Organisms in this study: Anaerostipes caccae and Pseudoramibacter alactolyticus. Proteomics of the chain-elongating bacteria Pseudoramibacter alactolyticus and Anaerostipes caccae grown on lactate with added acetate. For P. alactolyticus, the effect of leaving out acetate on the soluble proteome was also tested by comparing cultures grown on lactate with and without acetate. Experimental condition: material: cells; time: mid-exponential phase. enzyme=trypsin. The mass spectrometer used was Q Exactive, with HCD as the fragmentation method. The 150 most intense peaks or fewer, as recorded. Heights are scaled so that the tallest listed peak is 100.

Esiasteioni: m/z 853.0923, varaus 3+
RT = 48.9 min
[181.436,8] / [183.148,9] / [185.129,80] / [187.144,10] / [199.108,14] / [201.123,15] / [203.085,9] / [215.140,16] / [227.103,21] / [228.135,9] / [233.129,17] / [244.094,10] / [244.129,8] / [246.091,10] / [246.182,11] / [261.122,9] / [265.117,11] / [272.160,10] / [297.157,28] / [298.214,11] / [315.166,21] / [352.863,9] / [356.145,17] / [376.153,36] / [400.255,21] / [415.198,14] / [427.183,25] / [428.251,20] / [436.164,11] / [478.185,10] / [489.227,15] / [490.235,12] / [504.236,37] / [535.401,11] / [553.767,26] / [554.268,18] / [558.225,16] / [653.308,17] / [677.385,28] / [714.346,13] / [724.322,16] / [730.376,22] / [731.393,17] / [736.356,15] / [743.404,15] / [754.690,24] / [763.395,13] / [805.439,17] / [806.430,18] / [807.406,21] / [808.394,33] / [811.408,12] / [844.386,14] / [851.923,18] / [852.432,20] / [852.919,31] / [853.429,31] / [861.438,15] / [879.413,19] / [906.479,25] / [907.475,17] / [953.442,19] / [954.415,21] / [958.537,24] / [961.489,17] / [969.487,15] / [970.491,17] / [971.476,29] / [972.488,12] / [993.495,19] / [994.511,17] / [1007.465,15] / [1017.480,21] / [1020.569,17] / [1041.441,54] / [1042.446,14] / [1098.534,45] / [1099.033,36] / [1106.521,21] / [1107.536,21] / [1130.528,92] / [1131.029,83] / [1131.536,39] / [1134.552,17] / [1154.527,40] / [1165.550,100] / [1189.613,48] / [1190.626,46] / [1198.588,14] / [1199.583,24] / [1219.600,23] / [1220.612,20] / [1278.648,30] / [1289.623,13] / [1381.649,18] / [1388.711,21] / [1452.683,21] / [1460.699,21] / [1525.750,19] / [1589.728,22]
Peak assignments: 246.182 [y2 +VK] | 724.322 [y6] | 427.183 [y7^2 +E] | 954.415 [y8 +T] | 1041.441 [y9 +S] | 1154.527 [y10 +L] | 1381.649 [y12 +QV] | 1452.683 [y13 +A] | 1589.728 [y14 +H] | 1017.480 [y18^2] | 1130.528 [y20^2 +PE] | 185.129 [b2 +AL] | 298.214 [b3 +I] | 490.235 [y4-H2O] | 1525.750 [y14-CH4SO] | 1098.534 [y20-CH4SO^2] | 356.145 [int. PEE] | 428.251 [int. QVLS] | 558.225 [int. PEEAM] | 1042.446 [y9+i] | 1099.033 [y20-CH4SO^2+i] | 1131.029 [y20^2+i] | 1131.536 [y20^2+2i]
Putative peptide: ALIPEEAMLHAQVLSTETDDM(+15.99)VK
Confidence: 99%
Mods: oxidation on M21; Monoisotopic mass: 2556.2451 Da; Mass error: +3.9 ppm; Matched intensity: 33%; Backbone bonds with an ion: 12 of 22; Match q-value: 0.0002; From protein: Fructose-6-phosphate aldolase (ANACAC_02723, B0MGK5); Species: Anaerostipes caccae; Observed mass: 2556.255 Da; Residues the ladder does not order: A1-L2, P4-E5, E6-L9, Q12-V13, T18-M21, V22-K23